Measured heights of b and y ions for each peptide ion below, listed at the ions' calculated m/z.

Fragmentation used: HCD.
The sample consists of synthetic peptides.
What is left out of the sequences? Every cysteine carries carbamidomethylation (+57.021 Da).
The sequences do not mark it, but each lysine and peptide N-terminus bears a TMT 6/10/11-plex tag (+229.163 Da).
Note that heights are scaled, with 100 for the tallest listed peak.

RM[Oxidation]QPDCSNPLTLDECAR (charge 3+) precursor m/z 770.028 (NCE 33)
175.119; 14.00 y1+
246.156; 2.00 y2+
267.157; 4.00 b2++
331.186; 7.00 b3++
406.187; 17.00 y3+
437.226; 100.00 b5++
517.241; 8.00 b6++
535.229; 62.99 y4+
537.766; 29.00 y9++
560.758; 8.00 b7++
594.788; 5.00 y10++
617.779; 83.98 b8++
650.256; 31.01 y5+
661.365; 4.00 b3+
666.305; 28.00 b9++
722.847; 30.00 b10++
763.340; 33.01 y6+
773.371; 15.00 b11++
824.359; 3.00 y14++
829.913; 4.00 b12++
864.388; 79.98 y7+
873.445; 3.00 b5+
887.427; 21.00 b13++
951.948; 6.00 b14++
977.472; 18.99 y8+
1031.963; 2.00 b15++
1074.525; 60.01 y9+
1188.568; 5.00 y10+
1234.551; 8.00 b8+
1275.600; 3.00 y11+
1435.630; 14.00 y12+

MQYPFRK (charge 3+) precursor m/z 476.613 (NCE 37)
266.692; 3.00 y2++
340.226; 2.00 y3++
361.211; 35.01 b1+
376.276; 48.00 y1+
388.753; 11.00 y4++
470.284; 8.00 y5++
489.269; 100.00 b2+
526.781; 9.00 b6++
532.377; 2.00 y2+
534.314; 18.99 y6++
652.333; 52.98 b3+
679.445; 1.00 y3+
749.385; 1.00 b4+
776.498; 5.00 y4+
896.454; 5.00 b5+
939.561; 1.00 y5+

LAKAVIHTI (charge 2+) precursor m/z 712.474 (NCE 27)
233.150; 2.00 y2+
343.254; 5.00 b1+
370.208; 24.00 y3+
414.291; 2.00 b2+
471.331; 10.00 b5++
483.293; 5.00 y4+
527.873; 29.00 b6++
596.403; 100.00 b7++
646.926; 66.99 b8++
771.549; 3.00 b3+
842.586; 4.00 b4+
941.655; 11.00 b5+
1054.739; 24.00 b6+
1081.693; 4.00 y8+

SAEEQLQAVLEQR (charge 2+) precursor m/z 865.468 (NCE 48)
175.119; 100.00 y1+
303.178; 96.00 y2+
317.202; 96.00 b1+
388.239; 62.99 b2+
432.220; 8.00 y3+
517.282; 96.00 b3+
545.304; 9.00 y4+
644.373; 6.00 y5+
646.325; 77.00 b4+
715.410; 7.00 y6+
774.383; 100.00 b5+
843.468; 5.00 y7+
887.467; 26.00 b6+
956.552; 3.00 y8+
1015.526; 11.00 b7+
1084.611; 3.00 y9+
1086.563; 4.00 b8+
1213.654; 3.00 y10+

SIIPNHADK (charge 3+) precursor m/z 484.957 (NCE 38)
317.202; 18.01 b1+
350.203; 22.00 y4++
376.276; 52.00 y1+
407.224; 2.00 y5++
430.286; 73.00 b2+
446.266; 6.00 b6++
455.751; 4.00 y6++
481.785; 1.00 b7++
491.303; 60.01 y2+
539.298; 1.00 b8++
543.370; 100.00 b3+
562.340; 68.99 y3+
640.423; 2.00 b4+
699.399; 8.00 y4+
754.466; 39.99 b5+
813.442; 4.00 y5+
910.494; 4.00 y6+

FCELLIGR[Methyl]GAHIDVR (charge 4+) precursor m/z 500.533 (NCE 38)
175.119; 13.00 y1+
274.187; 100.00 y2+
320.182; 1.00 y5++
377.239; 13.00 b1+
389.214; 11.00 y3+
407.579; 2.00 y11+++
497.781; 16.00 y9++
502.298; 8.00 y4+
537.269; 30.00 b2+
554.323; 37.99 y10++
610.865; 35.01 y11++
645.366; 3.00 b9++
666.312; 54.98 b3+
667.407; 10.00 y12++
680.884; 9.00 b10++
731.928; 2.00 y13++
749.414; 3.00 b11++
767.416; 5.00 y7+
779.396; 18.99 b4+
892.480; 4.00 b5+

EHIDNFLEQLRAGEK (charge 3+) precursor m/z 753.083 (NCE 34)
359.213; 85.69 b1+
376.276; 85.69 y1+
419.716; 57.13 b5++
493.251; 42.85 b6++
496.272; 57.13 b2+
515.814; 42.85 y7++
562.340; 28.56 y3+
609.356; 28.56 b3+
614.314; 14.28 b8++
633.377; 42.85 y4+
724.383; 57.13 b4+
767.433; 100.00 y11++
824.946; 42.85 y12++
881.488; 28.56 y13++
950.018; 42.85 y14++

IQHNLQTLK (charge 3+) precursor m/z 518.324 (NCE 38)
304.690; 37.99 b3++
343.254; 9.00 b1+
361.711; 100.00 b4++
376.276; 39.99 y1+
418.253; 30.00 b5++
471.313; 46.00 b2+
482.282; 7.00 b6++
489.360; 25.00 y2+
590.407; 42.99 y3+
608.372; 22.00 b3+
718.466; 20.00 y4+
722.415; 9.00 b4+
831.550; 7.00 y5+
835.499; 4.00 b5+
945.593; 1.00 y6+

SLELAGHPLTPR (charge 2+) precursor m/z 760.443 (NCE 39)
175.119; 21.00 y1+
272.172; 52.00 y2+
317.202; 68.99 b1+
373.219; 11.00 y3+
430.286; 38.99 b2+
469.269; 64.01 b7++
486.303; 5.00 y4+
517.795; 11.00 b8++
559.329; 100.00 b3+
574.337; 22.00 b9++
583.356; 64.99 y5+
602.346; 3.00 y11++
624.861; 11.00 b10++
672.413; 47.00 b4+
720.415; 20.00 y6+
743.450; 58.01 b5+
777.437; 34.01 y7+
800.472; 96.00 b6+
848.474; 37.99 y8+
937.530; 54.98 b7+
961.558; 42.99 y9+
1090.600; 27.00 y10+
1147.667; 5.00 b9+
1203.684; 18.99 y11+
1248.715; 4.00 b10+

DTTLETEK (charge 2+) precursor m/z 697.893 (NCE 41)
345.197; 100.00 b1+
376.276; 83.98 y1+
446.245; 31.01 b2+
505.318; 18.99 y2+
547.292; 73.00 b3+
606.366; 64.01 y3+
660.377; 37.99 b4+
735.409; 60.99 y4+
789.419; 77.98 b5+
848.493; 13.00 y5+
890.467; 17.00 b6+
1019.509; 21.00 b7+
1050.588; 17.00 y7+

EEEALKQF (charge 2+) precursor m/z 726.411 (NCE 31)
166.086; 5.00 y1+
359.213; 46.00 b1+
488.255; 36.01 b2+
579.842; 97.02 b6++
617.298; 62.99 b3+
643.871; 100.00 b7++
651.403; 38.99 y3+
688.335; 52.98 b4+
764.487; 28.00 y4+
801.419; 60.99 b5+
835.524; 37.99 y5+
964.567; 34.01 y6+
1093.609; 48.00 y7+
1158.677; 7.00 b6+